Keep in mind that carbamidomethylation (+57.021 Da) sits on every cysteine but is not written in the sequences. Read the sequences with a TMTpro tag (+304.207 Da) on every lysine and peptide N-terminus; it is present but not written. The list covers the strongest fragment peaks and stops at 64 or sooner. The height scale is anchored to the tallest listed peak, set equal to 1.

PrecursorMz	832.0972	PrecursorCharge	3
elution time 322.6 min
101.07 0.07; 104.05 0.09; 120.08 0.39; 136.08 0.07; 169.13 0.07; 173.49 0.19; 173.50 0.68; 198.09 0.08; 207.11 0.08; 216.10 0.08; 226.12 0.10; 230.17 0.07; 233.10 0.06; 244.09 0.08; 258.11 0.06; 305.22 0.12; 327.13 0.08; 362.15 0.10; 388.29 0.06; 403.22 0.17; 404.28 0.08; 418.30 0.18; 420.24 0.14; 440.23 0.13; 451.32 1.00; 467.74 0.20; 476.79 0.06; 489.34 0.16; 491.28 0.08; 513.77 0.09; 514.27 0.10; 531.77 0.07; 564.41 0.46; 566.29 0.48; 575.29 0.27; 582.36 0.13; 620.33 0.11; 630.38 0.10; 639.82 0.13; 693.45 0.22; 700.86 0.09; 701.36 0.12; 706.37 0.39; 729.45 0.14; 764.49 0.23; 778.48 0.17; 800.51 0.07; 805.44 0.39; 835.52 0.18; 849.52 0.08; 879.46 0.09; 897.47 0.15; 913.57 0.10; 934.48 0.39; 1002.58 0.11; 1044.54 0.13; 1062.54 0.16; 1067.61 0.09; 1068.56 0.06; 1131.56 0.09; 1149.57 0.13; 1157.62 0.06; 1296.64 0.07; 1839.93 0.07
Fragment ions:
m/z 101.07: imm Q
m/z 104.05: imm M
m/z 120.08: imm F
m/z 198.09: int(TN-H2O)
m/z 216.10: int(TN)
m/z 233.10: int(MT)
m/z 258.11: int(EQ)
m/z 305.22: cleaved tag
m/z 420.24: b1
m/z 451.32: y1
m/z 491.28: b2
m/z 564.41: y2
m/z 693.45: y3
m/z 706.37: b4
m/z 764.49: y4
m/z 805.44: b5
m/z 835.52: y5
m/z 934.48: b6
m/z 1044.54: b7-H2O
m/z 1062.54: b7
m/z 1067.61: y7
m/z 1131.56: b8-H2O
m/z 1149.57: b8
m/z 1296.64: b9
Possible peptides:
#1 N(+0.98)ATNVEQSFMTMAAEIK | 99%
Modified residues: deamidation on N1
Formula: C95[13C]14H178N22[15N]4O35S2
Calculated monoisotopic mass: 2493.2740 Da
Mass error: -1.7 ppm
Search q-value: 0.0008
Source protein: Ras-related protein Rab-1A (Rab1a, P62821)
Residues: 157-173

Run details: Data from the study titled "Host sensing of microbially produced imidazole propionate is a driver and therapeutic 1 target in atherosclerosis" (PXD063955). organism=Mus musculus. Proteins were digested with trypsin. MS/MS on Orbitrap Fusion, fragmentation by HCD.